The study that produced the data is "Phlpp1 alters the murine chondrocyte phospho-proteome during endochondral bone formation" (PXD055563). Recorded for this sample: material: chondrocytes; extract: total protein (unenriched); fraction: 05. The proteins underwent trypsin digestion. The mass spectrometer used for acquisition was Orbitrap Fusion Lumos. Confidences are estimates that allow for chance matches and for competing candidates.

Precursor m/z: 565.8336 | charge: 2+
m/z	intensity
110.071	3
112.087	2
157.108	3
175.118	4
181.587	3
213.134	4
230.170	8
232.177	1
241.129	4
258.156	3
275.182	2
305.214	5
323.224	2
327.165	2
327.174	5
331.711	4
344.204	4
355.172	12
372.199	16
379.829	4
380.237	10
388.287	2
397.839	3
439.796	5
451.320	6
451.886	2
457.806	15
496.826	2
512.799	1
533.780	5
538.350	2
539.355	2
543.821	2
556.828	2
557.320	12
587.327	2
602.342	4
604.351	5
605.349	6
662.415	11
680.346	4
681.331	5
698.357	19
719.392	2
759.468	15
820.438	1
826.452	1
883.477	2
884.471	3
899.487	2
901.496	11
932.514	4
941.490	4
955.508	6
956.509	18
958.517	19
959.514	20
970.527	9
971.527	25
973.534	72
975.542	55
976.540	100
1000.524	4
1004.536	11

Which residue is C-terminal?
That is lysine (K).

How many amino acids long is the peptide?
Residues: 8.

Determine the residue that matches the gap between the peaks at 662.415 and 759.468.
gap=97.053; residue=proline (P); residue mass=97.053

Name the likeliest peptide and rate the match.
1. RTNPPGGK(+304.21) - strong

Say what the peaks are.
y1 451.320, y4 662.415, y4^2 331.711, y5 759.468, y5^2 380.237, b2 258.156, b3 372.199, b7 680.346, b2-NH3 241.129, b3-NH3 355.172, a3 344.204, precursor-H2O^2 556.828, precursor-NH3^2 557.320, R-NH3 immonium 112.087, cleaved tag 305.214

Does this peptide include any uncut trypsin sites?
The missed-cleavage count is 1, with no cut after R1.

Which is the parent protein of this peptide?
Jupiter microtubule associated homolog 2 (Jpt2, Q6PGH2), residues 60 to 67 (other genes whose proteins hold it: 1).